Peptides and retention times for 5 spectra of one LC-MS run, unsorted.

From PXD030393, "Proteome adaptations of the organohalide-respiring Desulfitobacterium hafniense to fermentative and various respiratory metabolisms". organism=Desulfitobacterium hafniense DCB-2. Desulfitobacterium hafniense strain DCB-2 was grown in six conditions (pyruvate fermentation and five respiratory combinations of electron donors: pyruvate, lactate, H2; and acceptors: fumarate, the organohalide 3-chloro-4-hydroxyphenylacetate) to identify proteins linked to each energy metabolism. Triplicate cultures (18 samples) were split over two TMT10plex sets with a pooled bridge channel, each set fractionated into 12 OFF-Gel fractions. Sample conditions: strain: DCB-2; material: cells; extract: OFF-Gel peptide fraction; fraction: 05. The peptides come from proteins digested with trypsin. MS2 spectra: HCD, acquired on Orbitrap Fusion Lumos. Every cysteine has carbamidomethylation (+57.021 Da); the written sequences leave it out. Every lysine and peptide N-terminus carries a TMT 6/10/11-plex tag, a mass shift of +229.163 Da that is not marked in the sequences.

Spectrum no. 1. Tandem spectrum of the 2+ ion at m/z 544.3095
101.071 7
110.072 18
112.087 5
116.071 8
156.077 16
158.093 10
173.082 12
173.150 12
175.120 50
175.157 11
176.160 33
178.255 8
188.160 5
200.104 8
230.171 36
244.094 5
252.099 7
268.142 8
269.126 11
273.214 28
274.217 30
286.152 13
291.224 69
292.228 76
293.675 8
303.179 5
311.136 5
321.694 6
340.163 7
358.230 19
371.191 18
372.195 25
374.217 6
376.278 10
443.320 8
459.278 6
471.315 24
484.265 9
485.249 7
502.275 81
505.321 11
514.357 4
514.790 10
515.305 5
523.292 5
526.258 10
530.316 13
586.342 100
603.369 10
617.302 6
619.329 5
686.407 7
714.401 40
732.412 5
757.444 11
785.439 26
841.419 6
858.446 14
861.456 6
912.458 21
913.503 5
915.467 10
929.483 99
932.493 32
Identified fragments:
175.120 → y1
303.179 → y2
374.217 → y3
502.275 → y4
617.302 → y5
471.315 → b3
586.342 → b4
714.401 → b5
785.439 → b6
913.503 → b7
158.093 → y1-NH3
286.152 → y2-NH3
484.265 → y4-H2O
485.249 → y4-NH3
273.214 → a1
443.320 → a3
686.407 → a5
757.444 → a6
101.071 → Imm-Q
112.087 → Imm-R-NH3
230.171 → whole tag
Best hit: ALGDQAQR
ID confidence: strong
tR = 47.5 min

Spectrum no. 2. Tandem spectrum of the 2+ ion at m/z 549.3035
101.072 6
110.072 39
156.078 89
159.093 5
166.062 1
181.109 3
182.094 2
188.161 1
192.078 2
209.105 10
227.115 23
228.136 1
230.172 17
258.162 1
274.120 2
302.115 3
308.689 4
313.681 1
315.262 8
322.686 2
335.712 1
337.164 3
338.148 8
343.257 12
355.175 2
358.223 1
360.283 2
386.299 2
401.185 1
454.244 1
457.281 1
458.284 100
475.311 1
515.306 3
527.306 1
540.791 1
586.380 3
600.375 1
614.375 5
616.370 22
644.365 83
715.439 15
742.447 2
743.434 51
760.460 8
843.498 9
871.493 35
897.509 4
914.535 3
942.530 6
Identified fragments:
156.078 → y1
227.115 → y2
355.175 → y3
454.244 → y4
343.257 → b1
458.284 → b2
644.365 → b3
743.434 → b4
871.493 → b5
942.530 → b6
209.105 → y2-H2O
337.164 → y3-H2O
338.148 → y3-NH3
315.262 → a1
616.370 → a3
715.439 → a4
843.498 → a5
914.535 → a6
540.791 → p-NH3 2+
228.136 → internal VQ
274.120 → internal DW-CO
302.115 → internal DW
401.185 → internal DWV
101.072 → Imm-Q
110.072 → Imm-H
159.093 → Imm-W
230.172 → whole tag
Best hit: IDWVQAH
ID confidence: very strong
tR = 83.2 min

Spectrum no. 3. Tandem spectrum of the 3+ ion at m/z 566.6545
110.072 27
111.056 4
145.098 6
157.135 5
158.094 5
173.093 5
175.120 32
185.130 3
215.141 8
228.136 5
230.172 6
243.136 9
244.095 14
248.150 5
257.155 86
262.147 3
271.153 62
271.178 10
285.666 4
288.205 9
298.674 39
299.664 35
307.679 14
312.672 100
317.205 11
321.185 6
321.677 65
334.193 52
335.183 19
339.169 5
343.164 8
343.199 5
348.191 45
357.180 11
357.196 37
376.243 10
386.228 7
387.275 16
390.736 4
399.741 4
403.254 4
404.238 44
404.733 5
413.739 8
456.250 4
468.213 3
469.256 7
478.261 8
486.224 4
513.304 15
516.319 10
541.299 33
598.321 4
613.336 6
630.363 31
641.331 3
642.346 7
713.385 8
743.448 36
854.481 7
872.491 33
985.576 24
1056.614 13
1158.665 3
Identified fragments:
175.120 → y1
288.205 → y2
387.275 → y3
516.319 → y4
630.363 → y5
743.448 → y6
872.491 → y7
985.576 → y8
1056.614 → y9
317.205 → b1
404.238 → b2
541.299 → b3
271.153 → b3 2+
642.346 → b4
321.677 → b4 2+
713.385 → b5
357.196 → b5 2+
413.739 → b6 2+
478.261 → b7 2+
158.094 → y1-NH3
271.178 → y2-NH3
613.336 → y5-NH3
854.481 → y7-H2O
386.228 → b2-H2O
262.147 → b3-H2O 2+
312.672 → b4-H2O 2+
348.191 → b5-H2O 2+
404.733 → b6-H2O 2+
469.256 → b7-H2O 2+
376.243 → a2
513.304 → a3
145.098 → internal TA-CO
157.135 → internal AL-CO
173.093 → internal TA
185.130 → internal AL
215.141 → internal LE-CO
228.136 → internal LN
243.136 → internal LE
244.095 → internal NE
339.169 → internal ELN-H2O
343.164 → internal NEV
357.180 → internal ELN
456.250 → internal LNEV
486.224 → internal ELNE
110.072 → Imm-H
230.172 → whole tag
Best hit: SSHTALELNEVLR
ID confidence: very strong
tR = 79.8 min

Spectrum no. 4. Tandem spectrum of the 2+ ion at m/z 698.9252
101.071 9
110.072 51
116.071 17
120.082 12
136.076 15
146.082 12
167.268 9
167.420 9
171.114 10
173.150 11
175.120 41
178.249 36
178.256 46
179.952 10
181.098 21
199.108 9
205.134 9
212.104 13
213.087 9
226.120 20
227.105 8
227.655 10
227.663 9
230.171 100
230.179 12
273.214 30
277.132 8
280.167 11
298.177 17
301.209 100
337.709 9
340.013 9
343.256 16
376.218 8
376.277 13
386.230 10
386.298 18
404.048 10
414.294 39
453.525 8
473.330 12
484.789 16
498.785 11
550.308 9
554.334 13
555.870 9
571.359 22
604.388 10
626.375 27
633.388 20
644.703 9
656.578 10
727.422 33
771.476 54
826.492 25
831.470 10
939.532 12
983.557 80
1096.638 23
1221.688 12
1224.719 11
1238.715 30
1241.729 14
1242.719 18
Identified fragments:
175.120 → y1
571.359 → y5
771.476 → y7
983.557 → y9
1096.638 → y10
301.209 → b1
414.294 → b2
626.375 → b4
727.422 → b5
826.492 → b6
554.334 → y5-NH3
273.214 → a1
386.298 → a2
280.167 → internal TVP-H2O
298.177 → internal TVP
230.171 → whole tag
Best hit: ALPDTVPTVVR
ID confidence: very strong
tR = 86.1 min

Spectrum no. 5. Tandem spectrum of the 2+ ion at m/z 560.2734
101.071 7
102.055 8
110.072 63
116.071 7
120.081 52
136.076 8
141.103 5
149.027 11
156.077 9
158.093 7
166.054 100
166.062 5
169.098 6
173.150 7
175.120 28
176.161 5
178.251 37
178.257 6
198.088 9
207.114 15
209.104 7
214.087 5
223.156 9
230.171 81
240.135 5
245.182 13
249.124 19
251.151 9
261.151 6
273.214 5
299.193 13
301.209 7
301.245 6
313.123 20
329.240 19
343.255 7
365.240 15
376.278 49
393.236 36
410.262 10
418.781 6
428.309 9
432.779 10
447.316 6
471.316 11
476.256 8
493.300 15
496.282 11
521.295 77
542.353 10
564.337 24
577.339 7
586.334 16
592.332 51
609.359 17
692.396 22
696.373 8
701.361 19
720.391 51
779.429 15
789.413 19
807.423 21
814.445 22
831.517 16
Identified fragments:
166.054 → y1
313.123 → y2
393.236 → b1
521.295 → b2
592.332 → b3
720.391 → b4
807.423 → b5
102.055 → y1-CH4SO
249.124 → y2-CH4SO
789.413 → b5-H2O
365.240 → a1
493.300 → a2
564.337 → a3
692.396 → a4
779.429 → a5
101.071 → Imm-Q
120.081 → Imm-F
136.076 → Imm-Y
230.171 → whole tag
Best hit: YQAQSFM(+15.99)
ID confidence: very strong
tR = 69.9 min